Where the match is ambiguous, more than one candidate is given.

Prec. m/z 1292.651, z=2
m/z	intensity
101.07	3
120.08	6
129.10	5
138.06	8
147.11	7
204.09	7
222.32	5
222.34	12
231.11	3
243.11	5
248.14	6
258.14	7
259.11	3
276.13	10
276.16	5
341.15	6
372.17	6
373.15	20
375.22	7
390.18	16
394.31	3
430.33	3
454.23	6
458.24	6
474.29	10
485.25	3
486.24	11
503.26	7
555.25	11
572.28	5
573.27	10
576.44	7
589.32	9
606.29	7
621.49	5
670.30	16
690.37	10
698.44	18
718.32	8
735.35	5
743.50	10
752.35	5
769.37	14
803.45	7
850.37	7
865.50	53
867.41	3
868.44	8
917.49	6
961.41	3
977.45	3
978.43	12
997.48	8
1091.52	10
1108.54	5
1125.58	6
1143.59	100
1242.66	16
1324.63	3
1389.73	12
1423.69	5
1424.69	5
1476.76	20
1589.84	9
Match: QFNLSYNQLSFVPENLTDVVEK [99%]
Mods: none
Monoisotopic mass: 2583.2857 Da
Matched intensity: 67%
Observed mass: 2583.287 Da
Annotation:
101.07	3	a1+
120.08	6	F immonium
129.10	5	y1-H2O+
138.06	8	unknown
147.11	7	y1+
204.09	7	unknown
222.32	5	unknown
222.34	12	unknown
231.11	3	unknown
243.11	5	NQ internal
248.14	6	a2+
258.14	7	y2-H2O+
259.11	3	b2-NH3+
276.13	10	b2+
276.16	5	y2+
341.15	6	PEN internal
372.17	6	b3-H2O+
373.15	20	b3-NH3+
375.22	7	y3+
390.18	16	b3+
394.31	3	unknown
430.33	3	unknown
454.23	6	PENL internal
458.24	6	unknown
474.29	10	y4+
485.25	3	b4-H2O+
486.24	11	b4-NH3+
503.26	7	b4+
555.25	11	unknown
572.28	5	b5-H2O+
573.27	10	b5-NH3+
576.44	7	unknown
589.32	9	y5+
606.29	7	unknown
621.49	5	unknown
670.30	16	PENLTD internal
690.37	10	y6+
698.44	18	unknown
718.32	8	unknown
735.35	5	b6-H2O+
743.50	10	unknown
752.35	5	unknown
769.37	14	unknown
803.45	7	y7+
850.37	7	b7-NH3+
865.50	53	unknown
867.41	3	unknown
868.44	8	unknown
917.49	6	y8+
961.41	3	unknown
977.45	3	b8-H2O+
978.43	12	b8-NH3+
997.48	8	unknown
1091.52	10	b9-NH3+
1108.54	5	b9+
1125.58	6	y10-H2O+
1143.59	100	y10+
1242.66	16	y11+
1324.63	3	b11-H2O+
1389.73	12	y12+
1423.69	5	b12-H2O+
1424.69	5	b12-NH3+
1476.76	20	y13+
1589.84	9	y14+

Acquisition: Material from Homo sapiens was analysed. The sample: material: kidney tissue; method: LC-MS/MS, Q Exactive HF. For digestion, trypsin was used. Precursors were fragmented using HCD.